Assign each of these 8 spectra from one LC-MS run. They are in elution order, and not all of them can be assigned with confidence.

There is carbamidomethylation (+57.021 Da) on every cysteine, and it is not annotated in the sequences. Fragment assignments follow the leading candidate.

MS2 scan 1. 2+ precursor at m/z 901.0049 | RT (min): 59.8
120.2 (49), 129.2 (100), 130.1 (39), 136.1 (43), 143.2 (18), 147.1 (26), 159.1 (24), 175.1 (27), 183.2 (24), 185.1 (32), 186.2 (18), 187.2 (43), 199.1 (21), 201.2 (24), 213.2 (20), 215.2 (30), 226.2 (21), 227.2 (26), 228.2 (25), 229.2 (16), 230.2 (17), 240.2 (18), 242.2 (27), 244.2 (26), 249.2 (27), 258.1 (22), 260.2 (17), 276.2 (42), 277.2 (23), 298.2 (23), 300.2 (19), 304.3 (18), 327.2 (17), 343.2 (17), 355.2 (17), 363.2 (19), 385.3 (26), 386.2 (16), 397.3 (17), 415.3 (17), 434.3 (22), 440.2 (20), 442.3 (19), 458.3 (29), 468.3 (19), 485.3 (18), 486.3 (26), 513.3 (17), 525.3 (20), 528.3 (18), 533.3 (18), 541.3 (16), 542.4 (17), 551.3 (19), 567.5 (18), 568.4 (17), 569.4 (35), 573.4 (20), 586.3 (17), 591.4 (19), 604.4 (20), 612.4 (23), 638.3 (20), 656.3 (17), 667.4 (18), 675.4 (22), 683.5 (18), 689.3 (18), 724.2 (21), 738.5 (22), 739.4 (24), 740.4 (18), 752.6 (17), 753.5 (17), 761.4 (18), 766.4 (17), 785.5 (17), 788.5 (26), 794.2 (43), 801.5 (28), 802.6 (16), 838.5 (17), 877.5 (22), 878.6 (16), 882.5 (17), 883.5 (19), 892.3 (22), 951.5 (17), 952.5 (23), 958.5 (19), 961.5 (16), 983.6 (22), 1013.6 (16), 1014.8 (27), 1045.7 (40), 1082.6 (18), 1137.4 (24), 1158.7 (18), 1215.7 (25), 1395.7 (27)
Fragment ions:
129.2  y1-H2O
187.2  a2
794.2  y16²⁺
1045.7  y11
569.4  b5-NH3
215.2  b2
458.3  b4
147.1  y1
788.5  y8
1215.7  y13
739.4  b7-NH3
738.5  b7-H2O
434.3  y4
892.3  parent-H2O²⁺
675.4  y7
604.4  y6
958.5  y10
1158.7  y12
533.3  y5
343.2  b3
586.3  b5
882.5  b9-H2O
230.2  y2-H2O
1013.6  b10
Peptide: TLKDQGISGILAAVDATK
How sure: 99%
Lower-ranked matches: none in contention
Elemental formula: C78H137N21O27 | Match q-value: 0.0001

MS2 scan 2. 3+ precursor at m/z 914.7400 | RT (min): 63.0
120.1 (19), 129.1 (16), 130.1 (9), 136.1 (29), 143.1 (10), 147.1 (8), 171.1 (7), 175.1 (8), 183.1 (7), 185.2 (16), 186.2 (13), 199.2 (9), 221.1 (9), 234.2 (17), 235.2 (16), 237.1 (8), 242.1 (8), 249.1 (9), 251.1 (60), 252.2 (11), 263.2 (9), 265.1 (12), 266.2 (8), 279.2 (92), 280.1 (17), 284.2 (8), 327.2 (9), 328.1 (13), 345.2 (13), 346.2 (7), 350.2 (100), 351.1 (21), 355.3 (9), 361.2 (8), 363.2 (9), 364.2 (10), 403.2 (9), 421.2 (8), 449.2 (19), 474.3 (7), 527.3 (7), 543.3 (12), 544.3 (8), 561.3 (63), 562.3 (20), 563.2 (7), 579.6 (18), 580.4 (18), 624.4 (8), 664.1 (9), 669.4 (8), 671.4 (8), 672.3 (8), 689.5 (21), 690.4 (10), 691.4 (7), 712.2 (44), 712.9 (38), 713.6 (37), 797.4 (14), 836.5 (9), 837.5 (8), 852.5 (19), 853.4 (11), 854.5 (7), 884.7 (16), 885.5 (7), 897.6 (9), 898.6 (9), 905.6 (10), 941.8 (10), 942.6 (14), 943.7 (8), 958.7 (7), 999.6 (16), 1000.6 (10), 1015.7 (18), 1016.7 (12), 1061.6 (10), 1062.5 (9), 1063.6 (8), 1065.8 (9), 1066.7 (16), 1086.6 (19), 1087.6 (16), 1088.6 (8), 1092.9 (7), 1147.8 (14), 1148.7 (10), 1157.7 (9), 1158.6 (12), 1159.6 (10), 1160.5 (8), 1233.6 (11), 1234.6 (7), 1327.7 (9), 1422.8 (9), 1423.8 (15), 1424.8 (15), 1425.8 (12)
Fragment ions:
350.2  b3
279.2  b2
561.3  y5
251.1  a2
136.1  imm(Y)
351.1  b3 M+1
689.5  y6
562.3  y5 M+1
1086.6  y9
449.2  b4
120.1  imm(F)
852.5  y7
1015.7  y18²⁺
234.2  y2
129.1  y1-H2O
884.7  y16²⁺
1087.6  y9 M+1
999.6  y8
1147.8  y20²⁺
797.4  y14²⁺
345.2  y3-H2O or y6²⁺
543.3  y5-H2O
1233.6  y10
853.4  y7 M+1
690.4  y6 M+1
1000.6  y8 M+1
363.2  y3
421.2  a4
671.4  y6-H2O
147.1  y1
1234.6  y10 M+1
Peptide: DYAVYTFDSSSGDTFSFYKPTESK
How sure: 99%
Lower-ranked matches: none in contention
Elemental formula: C125H172N26O44 | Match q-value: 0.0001

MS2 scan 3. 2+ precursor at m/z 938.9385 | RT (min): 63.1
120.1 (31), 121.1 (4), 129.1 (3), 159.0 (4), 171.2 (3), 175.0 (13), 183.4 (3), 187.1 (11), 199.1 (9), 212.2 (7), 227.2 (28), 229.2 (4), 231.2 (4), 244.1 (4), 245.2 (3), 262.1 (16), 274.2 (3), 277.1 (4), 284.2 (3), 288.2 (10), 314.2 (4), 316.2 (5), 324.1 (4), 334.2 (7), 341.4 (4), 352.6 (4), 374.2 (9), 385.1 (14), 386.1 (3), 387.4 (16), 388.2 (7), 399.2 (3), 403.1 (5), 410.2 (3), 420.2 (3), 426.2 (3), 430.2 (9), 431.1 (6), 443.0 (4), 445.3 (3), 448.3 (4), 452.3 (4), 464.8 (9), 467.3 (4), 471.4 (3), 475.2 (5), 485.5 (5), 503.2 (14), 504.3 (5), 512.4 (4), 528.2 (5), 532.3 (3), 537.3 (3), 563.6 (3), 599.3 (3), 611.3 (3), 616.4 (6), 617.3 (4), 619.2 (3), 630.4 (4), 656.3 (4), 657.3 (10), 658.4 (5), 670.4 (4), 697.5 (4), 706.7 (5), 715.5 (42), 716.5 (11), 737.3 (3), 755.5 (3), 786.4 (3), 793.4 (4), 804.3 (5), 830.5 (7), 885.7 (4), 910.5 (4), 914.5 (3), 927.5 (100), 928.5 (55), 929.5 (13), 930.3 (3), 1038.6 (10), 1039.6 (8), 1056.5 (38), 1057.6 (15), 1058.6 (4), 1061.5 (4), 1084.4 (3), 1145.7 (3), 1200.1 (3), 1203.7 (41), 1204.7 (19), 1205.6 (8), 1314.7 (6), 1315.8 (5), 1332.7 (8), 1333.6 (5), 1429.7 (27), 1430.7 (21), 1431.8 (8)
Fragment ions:
927.5  y8
928.5  y8 M+1
715.5  y6
1203.7  y10
1056.5  y9
120.1  imm(F)
1429.7  y12
1430.7  y12 M+1
1204.7  y10 M+1
387.4  y3
1057.6  y9 M+1
175.0  y1
187.1  b2
716.5  y6 M+1
1038.6  y9-H2O
657.3  b6-NH3
430.2  b4-H2O
1332.7  y11
830.5  y7
334.2  b3
616.4  y5
1314.7  y11-H2O
1315.8  y11-H2O M+1
316.2  b3-H2O
1333.6  y11 M+1
804.3  b7-NH3
658.4  b6-NH3 M+1
528.2  b5-NH3
910.5  y8-NH3
793.4  a7
448.3  b4
656.3  b6-H2O
697.5  y6-H2O
159.0  a2
274.2  y2
599.3  y5-NH3
420.2  a4
Peptide: EGFNPEFEPDVNDLVR
How sure: 99%
Lower-ranked matches: none in contention
Elemental formula: C83H121N21O29 | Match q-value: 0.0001

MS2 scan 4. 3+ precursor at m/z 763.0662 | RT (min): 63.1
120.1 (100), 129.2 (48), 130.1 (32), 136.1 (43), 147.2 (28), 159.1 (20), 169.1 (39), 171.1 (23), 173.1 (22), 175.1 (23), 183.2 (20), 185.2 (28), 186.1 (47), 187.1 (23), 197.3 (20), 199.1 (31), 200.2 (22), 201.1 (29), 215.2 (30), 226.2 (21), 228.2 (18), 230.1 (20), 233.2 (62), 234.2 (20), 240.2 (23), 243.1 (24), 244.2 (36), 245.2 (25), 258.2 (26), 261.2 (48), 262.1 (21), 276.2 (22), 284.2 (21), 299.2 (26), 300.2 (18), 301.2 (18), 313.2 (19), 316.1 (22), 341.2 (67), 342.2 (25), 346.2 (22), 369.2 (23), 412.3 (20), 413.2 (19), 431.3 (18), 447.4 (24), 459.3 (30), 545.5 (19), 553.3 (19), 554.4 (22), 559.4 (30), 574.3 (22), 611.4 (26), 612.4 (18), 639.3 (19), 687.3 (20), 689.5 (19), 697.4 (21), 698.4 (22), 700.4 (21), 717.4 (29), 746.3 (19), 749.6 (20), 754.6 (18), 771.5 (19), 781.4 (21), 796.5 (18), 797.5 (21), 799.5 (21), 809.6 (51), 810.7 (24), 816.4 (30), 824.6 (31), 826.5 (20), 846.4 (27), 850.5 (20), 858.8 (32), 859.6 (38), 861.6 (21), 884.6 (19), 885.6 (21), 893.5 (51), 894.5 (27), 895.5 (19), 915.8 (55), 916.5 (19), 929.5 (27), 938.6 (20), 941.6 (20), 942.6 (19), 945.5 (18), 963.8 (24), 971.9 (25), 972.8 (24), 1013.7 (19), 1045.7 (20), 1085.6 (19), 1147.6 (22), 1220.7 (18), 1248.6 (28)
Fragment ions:
341.2  y3
915.8  y18²⁺
893.5  y9
129.2  y1-H2O
136.1  imm(Y)
244.2  y2
215.2  a2
147.2  y1
894.5  y9 M+1
243.1  b2
698.4  b7
554.4  b5
697.4  y7
861.6  b8
746.3  b14²⁺
796.5  y8
Peptide: ELITPSGYAYGELPVGDAIPPK
How sure: 99%
Lower-ranked matches: none in contention
Elemental formula: C106H163N23O33 | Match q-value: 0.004

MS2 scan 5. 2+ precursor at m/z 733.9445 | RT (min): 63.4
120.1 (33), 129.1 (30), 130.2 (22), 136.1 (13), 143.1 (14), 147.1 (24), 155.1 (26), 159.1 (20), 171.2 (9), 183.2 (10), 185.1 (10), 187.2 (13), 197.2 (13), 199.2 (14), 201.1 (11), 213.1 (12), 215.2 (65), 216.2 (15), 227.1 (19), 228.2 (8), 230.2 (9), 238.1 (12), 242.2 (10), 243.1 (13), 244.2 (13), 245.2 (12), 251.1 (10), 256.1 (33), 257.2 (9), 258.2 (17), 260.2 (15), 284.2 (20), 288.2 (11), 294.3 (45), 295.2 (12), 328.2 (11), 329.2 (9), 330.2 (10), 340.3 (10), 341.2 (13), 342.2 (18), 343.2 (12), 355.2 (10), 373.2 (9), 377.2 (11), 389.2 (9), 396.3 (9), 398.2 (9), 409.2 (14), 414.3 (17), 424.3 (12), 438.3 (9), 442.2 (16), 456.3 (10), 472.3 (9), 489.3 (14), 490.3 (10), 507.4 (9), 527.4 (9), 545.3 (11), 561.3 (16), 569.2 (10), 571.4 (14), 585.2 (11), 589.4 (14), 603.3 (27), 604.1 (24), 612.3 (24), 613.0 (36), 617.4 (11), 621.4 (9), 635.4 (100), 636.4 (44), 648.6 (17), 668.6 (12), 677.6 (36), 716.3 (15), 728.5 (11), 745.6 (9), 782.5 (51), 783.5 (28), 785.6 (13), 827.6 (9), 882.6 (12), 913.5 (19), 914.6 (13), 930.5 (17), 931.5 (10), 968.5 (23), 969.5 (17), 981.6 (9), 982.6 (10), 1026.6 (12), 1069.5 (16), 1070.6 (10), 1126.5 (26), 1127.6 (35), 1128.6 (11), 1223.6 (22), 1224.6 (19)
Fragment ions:
677.6  y12²⁺
1127.6  y10
129.1  y1-H2O
147.1  y1
260.2  y2
243.1  y2-NH3
1026.6  y9
1128.6  y10 M+1
728.5  y6
355.2  y3-H2O
183.2  a2
242.2  y2-H2O
340.3  b3
373.2  y3
981.6  b9
827.6  y7
Peptide: IPETAQVEILLLK
How sure: 75%
Lower-ranked matches: IEPTAQVEILLLK, probability 10%
Two adjacent residues could be the other way round.

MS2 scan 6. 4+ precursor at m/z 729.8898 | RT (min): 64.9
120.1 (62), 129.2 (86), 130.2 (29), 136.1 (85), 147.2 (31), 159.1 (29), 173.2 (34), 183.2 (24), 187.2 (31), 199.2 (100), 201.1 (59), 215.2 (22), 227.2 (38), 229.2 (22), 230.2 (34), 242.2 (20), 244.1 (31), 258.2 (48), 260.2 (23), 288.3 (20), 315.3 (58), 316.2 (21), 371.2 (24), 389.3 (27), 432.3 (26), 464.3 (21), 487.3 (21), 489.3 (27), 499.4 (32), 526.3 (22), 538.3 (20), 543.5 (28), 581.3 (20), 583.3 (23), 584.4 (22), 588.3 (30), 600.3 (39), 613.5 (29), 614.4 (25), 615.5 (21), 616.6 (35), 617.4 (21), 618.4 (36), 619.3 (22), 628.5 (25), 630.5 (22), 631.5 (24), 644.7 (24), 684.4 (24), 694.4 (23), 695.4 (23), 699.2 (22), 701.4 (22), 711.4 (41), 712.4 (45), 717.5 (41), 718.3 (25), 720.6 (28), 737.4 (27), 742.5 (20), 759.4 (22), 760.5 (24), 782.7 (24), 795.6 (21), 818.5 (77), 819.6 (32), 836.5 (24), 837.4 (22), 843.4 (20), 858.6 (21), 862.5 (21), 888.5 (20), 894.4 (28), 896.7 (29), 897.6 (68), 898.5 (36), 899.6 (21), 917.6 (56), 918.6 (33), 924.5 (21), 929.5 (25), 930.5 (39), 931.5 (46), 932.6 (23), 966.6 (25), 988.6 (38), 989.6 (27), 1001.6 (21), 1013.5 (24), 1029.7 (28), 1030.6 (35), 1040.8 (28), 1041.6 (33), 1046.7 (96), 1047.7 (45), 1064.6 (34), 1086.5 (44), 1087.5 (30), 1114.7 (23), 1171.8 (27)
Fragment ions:
199.2  a2
1046.7  y9
129.2  y1-H2O
136.1  imm(Y)
120.1  imm(F)
1047.7  y9 M+1
227.2  b2
147.2  y1
1040.8  y18²⁺
737.4  y6
1171.8  y20²⁺
836.5  y7
260.2  y2
924.5  b8
487.3  y4
242.2  y2-H2O
Peptide: IIYGKDFSAEDLNEFKPIVYSNILK
How sure: 99%
Lower-ranked matches: none in contention
Elemental formula: C137H210N30O40 | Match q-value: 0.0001

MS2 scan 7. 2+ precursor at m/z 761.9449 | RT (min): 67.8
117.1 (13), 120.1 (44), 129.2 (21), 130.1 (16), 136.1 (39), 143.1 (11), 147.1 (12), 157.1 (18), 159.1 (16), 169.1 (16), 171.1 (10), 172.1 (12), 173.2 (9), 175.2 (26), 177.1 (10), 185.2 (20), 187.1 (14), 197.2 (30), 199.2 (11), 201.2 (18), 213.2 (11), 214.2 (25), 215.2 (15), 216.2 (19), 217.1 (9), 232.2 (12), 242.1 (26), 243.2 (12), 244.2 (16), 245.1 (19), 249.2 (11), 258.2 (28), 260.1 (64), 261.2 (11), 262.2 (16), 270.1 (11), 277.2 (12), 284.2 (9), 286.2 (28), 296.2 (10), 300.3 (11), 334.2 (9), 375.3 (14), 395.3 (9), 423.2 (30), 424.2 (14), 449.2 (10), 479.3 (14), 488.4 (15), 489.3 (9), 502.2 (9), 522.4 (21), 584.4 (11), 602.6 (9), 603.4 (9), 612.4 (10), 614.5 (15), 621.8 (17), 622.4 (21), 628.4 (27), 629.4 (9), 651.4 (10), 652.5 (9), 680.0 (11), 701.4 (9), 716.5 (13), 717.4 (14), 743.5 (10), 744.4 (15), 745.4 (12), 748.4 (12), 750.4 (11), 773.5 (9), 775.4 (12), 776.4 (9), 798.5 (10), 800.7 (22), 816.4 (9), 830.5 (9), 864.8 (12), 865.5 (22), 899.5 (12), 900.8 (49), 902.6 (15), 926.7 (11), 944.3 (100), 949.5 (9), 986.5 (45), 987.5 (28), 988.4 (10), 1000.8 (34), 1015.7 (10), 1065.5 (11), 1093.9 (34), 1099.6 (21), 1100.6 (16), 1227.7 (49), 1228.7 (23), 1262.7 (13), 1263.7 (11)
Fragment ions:
1227.7  y11
197.2  b2
175.2  y1
1228.7  y11 M+1
157.1  y1-H2O
169.1  a2
488.4  y4
902.6  y8
375.3  y3 or b4-H2O
716.5  y6
296.2  b3
1015.7  y9
Peptide: VPVPDISVLDLTVR
How sure: 90%
Lower-ranked matches: none in contention
Elemental formula: C69H119N17O21 | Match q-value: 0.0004

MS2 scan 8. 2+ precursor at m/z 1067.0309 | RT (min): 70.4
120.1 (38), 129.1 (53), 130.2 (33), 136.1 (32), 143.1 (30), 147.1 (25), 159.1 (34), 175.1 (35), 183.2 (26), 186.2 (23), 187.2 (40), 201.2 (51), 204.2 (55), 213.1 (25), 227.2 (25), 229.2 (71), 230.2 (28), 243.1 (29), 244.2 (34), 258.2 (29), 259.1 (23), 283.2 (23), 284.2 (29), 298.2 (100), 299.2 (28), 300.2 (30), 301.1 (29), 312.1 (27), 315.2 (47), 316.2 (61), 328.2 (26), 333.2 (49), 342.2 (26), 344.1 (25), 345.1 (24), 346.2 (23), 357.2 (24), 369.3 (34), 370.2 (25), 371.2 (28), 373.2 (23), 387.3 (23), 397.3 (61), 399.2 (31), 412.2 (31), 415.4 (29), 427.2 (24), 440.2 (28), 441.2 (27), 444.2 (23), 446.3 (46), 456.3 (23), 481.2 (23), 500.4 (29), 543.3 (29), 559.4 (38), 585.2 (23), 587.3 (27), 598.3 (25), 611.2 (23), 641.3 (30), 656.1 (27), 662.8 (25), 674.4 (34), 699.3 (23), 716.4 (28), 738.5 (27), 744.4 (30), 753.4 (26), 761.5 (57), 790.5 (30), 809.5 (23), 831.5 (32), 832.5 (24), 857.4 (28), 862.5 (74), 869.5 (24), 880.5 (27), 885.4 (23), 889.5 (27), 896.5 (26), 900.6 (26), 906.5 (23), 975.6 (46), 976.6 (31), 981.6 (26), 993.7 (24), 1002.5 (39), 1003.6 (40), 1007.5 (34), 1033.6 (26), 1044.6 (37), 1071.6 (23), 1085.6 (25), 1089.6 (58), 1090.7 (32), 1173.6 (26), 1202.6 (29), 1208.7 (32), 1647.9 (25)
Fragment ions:
298.2  b3-H2O
862.5  y8
229.2  b2
316.2  b3
397.3  b4-H2O
1089.6  y10
761.5  y7
204.2  y2
129.1  y1-H2O
201.2  a2
333.2  y3
975.6  y9
446.3  y4
187.2  y2-NH3
559.4  y5
1044.6  b11
674.4  y6
1090.7  y10 M+1
976.6  y9 M+1
744.4  y7-NH3
415.4  b4
543.3  b6
1202.6  y11
1647.9  y16
147.1  y1
186.2  y2-H2O
387.3  a4
1071.6  y10-H2O
Peptide: DLSVAGGDDTLNLTSDLIEGK
How sure: 99%
Lower-ranked matches: none in contention
Elemental formula: C89H149N23O37 | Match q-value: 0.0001

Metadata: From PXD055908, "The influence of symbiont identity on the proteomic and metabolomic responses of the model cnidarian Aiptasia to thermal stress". Biological source: Exaiptasia diaphana. The sample: material: host tissue fraction (symbionts removed). Proteolysis was carried out with trypsin. Acquisition: HCD on Orbitrap Fusion Lumos. Expect fragment mass errors of up to 0.5 m/z.